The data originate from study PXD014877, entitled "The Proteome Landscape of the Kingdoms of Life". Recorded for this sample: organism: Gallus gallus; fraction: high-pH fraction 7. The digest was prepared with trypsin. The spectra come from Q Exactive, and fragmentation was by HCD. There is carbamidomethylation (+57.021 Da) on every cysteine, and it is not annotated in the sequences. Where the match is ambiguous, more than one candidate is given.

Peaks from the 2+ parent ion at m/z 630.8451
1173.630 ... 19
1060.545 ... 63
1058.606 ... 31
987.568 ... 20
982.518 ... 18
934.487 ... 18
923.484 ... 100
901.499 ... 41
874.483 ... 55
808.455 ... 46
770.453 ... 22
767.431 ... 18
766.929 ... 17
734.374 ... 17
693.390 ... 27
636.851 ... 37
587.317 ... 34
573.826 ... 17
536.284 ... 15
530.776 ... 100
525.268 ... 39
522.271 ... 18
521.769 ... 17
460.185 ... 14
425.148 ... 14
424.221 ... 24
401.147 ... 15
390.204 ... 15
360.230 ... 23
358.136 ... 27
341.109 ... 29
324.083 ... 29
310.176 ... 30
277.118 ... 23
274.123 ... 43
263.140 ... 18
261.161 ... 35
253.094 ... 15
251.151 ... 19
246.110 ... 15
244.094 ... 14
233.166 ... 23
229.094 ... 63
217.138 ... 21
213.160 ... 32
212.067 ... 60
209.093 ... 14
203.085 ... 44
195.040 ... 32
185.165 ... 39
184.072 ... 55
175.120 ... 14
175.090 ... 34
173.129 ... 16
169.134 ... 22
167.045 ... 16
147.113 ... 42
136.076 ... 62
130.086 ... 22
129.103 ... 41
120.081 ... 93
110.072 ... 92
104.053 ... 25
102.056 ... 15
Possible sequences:
  MAAINDRPIIF (prob. 60%)
Marked peaks: immonium M = 104.053 | immonium F = 120.081 | a2 = 175.090 | b2 = 203.085 | y2-H2O = 261.161 | b3 = 274.123 | y7 = 874.483 | b9 = 982.518 | y8 = 987.568 | y9 = 1058.606